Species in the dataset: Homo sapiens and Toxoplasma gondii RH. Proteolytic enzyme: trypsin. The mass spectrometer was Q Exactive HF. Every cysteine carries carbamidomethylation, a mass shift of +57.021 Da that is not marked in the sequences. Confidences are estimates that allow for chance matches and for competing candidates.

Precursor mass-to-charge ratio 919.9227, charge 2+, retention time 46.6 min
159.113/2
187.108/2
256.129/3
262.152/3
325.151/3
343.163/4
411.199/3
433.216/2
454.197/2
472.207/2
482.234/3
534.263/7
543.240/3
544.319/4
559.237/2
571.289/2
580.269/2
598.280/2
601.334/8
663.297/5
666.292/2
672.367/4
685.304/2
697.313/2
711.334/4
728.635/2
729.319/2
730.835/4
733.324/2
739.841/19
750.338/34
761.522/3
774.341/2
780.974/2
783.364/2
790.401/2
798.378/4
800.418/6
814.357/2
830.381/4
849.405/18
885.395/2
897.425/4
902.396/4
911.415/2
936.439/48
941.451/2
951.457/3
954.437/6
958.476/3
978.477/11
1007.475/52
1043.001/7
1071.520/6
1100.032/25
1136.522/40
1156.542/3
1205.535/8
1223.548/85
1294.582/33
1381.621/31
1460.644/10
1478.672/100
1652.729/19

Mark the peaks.
y2 262.152
y4 433.216
y5 534.263
y7 750.338
y8 849.405
y9 936.439
y10 1007.475
y11 1136.522
y12 1223.548
y13 1294.582
y14 1381.621
y15 1478.672
y15++ 739.841
y17 1652.729
b2 187.108
y12-H2O 1205.535
y15-H2O++ 730.835
b3-H2O 256.129
b4-H2O 343.163
b7-H2O 598.280
b9-H2O 814.357
b10-H2O 885.395
a2 159.113
parent-NH3++ 911.415
int PSASE 472.207
int PSASEA 543.240

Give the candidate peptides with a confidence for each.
{"SVSSPSASEASVSETGNSR": "99%"}

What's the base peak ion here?
The m/z 1478.672 peak is y15, meaning the last 15 residues (PSASEASVSETGNSR), charge 1+.

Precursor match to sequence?
Calculated m/z 919.9218 implies an error of +1.0 ppm.